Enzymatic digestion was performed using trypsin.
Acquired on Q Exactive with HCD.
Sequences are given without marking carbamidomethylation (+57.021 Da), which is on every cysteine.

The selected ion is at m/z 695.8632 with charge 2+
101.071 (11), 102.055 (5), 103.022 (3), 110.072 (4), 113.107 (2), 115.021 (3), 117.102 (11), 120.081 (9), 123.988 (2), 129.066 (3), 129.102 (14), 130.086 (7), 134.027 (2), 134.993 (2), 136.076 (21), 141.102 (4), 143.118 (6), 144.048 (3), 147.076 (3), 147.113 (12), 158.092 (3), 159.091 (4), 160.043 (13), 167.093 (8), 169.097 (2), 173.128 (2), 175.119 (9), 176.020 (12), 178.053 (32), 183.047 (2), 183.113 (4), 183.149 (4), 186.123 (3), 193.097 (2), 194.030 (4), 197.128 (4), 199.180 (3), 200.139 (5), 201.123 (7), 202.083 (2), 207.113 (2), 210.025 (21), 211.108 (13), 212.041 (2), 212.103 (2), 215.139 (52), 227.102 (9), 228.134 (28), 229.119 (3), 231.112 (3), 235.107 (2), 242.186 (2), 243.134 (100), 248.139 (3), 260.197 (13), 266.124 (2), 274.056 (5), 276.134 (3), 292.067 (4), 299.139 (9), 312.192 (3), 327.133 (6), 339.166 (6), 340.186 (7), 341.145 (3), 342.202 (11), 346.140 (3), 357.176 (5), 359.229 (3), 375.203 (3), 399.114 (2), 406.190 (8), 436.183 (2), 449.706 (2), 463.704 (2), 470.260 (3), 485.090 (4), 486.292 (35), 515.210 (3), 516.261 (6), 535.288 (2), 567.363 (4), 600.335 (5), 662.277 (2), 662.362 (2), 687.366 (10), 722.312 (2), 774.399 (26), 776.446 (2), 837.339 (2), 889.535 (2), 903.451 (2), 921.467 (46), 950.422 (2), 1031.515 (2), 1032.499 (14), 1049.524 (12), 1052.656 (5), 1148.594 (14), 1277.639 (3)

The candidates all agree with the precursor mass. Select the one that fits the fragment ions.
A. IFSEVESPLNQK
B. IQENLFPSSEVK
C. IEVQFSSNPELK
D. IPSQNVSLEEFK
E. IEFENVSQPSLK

C, sequence IEVQFSSNPELK. Matching b and y ions: 2 for A, 2 for B, 13 for C, 2 for D and 5 for E.

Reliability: very high, 99%
Peaks accounted for: 101.071 Q immonium; 102.055 E immonium; 120.081 F immonium; 129.102 y1-H2O; 130.086 y1-NH3; 147.113 y1; 200.139 VQ-CO internal; 201.123 EV-CO internal; 202.083 SN internal; 207.113 FS-CO internal; 211.108 EV-H2O internal; 212.103 NP internal; 215.139 a2; 227.102 PE internal; 228.134 VQ internal; 229.119 EV internal; 235.107 FS internal; 242.186 y2-H2O; 243.134 b2; 248.139 QF-CO internal; 260.197 y2; 276.134 QF internal; 339.166 EVQ-H2O internal; 340.186 PEL internal; 341.145 NPE internal; 342.202 b3; 357.176 EVQ internal; 375.203 VQF internal; 436.183 FSSN internal; 470.260 b4; 486.292 y4; 516.261 y9-H2O 2+; 600.335 y5; 687.366 y6; 774.399 y7; 903.451 y8-H2O; 921.467 y8; 1031.515 y9-H2O; 1032.499 y9-NH3; 1049.524 y9; 1148.594 y10; 1277.639 y11